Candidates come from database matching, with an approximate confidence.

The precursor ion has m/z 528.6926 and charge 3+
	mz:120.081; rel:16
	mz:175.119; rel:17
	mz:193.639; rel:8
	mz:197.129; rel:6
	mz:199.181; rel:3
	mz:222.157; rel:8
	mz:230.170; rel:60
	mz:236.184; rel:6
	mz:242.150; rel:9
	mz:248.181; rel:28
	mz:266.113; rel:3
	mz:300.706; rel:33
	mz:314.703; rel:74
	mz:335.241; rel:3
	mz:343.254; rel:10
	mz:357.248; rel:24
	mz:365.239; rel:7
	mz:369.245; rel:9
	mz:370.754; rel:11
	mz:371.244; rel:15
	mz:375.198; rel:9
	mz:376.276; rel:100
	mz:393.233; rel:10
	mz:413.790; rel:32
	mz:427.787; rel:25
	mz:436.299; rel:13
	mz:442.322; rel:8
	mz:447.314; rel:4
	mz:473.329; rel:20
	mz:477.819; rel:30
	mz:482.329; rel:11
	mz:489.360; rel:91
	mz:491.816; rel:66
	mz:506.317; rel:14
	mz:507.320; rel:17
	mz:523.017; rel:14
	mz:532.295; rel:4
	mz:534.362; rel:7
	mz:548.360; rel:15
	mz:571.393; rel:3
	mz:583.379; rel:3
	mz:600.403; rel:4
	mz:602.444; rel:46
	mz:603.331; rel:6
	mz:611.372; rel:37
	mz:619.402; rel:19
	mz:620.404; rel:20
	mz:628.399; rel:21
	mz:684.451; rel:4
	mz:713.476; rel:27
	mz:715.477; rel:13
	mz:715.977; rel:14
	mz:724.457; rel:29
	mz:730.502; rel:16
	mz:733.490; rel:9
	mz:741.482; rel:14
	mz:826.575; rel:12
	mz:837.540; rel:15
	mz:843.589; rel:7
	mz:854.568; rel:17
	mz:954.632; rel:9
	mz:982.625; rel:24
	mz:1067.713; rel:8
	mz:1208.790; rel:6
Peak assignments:
  193.639 b1^2
  230.170 tag ion
  242.150 int. LQ
  314.703 b3^2
  371.244 b4^2
  376.276 y1
  427.787 b5^2
  482.329 b2-NH3
  489.360 y2
  491.816 b6^2
  523.017 prec-NH3^3
  548.360 b7^2
  600.403 a3
  602.444 y3
  611.372 b3-NH3
  628.399 b3
  713.476 y4-NH3
  724.457 b4-NH3
  730.502 y4
  741.482 b4
  826.575 a5
  837.540 b5-NH3
  843.589 y5
  854.568 b5
  954.632 a6
  982.625 b6
  1067.713 y7-H2O
  1208.790 b8
Possible sequences:
1. [TMT6plex]-RLEILQLLK[TMT6plex] | 99%
Modified residues: a TMT 6/10/11-plex tag on the N-terminus and a TMT 6/10/11-plex tag on K9 | Calculated mass: 1583.0540 Da | Precursor error: +1.2 ppm | Cleavages seen: 7 of 8 | Specificity: one end was not made by the enzyme | Residues whose order the peaks leave open: L2-E3

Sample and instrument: Species: Homo sapiens. Recorded for this sample: material: lung tissue; clinical group: never-smoker lung adenocarcinoma without EGFR or ALK alteration; extract: tryptic peptides, high-pH reversed-phase fraction, global proteome; fraction: 5. The protease here was trypsin. The instrument in this experiment was Q Exactive; ions were fragmented by HCD.